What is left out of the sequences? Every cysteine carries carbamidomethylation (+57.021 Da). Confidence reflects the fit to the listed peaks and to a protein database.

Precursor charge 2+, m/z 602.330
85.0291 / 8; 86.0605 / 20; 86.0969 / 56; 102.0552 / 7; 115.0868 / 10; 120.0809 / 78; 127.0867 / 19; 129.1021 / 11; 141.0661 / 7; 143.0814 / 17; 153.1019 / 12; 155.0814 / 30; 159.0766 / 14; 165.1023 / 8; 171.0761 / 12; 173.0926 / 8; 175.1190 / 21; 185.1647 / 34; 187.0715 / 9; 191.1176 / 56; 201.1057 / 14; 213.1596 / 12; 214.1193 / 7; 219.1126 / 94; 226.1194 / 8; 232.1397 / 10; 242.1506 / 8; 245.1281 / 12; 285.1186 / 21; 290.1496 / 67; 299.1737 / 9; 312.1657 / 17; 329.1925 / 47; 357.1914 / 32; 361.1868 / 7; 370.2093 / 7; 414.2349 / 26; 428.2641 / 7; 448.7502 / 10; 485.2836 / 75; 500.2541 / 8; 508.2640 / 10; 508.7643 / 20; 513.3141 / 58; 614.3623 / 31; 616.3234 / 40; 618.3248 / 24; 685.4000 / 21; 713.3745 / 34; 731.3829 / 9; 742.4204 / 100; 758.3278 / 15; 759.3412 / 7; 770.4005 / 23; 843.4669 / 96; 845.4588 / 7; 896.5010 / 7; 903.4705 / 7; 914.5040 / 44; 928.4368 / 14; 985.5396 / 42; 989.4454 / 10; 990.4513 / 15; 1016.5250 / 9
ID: FAAATGATPIAGR
Probability correct: 0.99
PTMs: none | Formula: C53H86N16O16 | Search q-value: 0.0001 | Residues the ladder does not order: F1-A2, P9-A11
Labelled peaks: imm L/I 86.0969, internal-AA-CO 115.0868, imm F 120.0809, internal-TG-H2O 141.0661, internal-AA 143.0814, internal-AT-H2O 155.0814, internal-TG 159.0766, internal-AT 173.0926, y1+ 175.1190, a2+ 191.1176, internal-AAA 214.1193, b2+ 219.1126, y2+ 232.1397, internal-IAG 242.1506, b3+ 290.1496, y6-NH3++ 299.1737, b4+ 361.1868, y10-H2O++ 448.7502, y5+ 513.3141, y6+ 614.3623, y7+ 685.4000, y8+ 742.4204, y9+ 843.4669, y10-H2O+ 896.5010, y10+ 914.5040, y11+ 985.5396

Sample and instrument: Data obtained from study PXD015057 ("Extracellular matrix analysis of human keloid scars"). The sample originates from Homo sapiens. Proteins were cut into peptides with trypsin. MS/MS acquired on Q Exactive.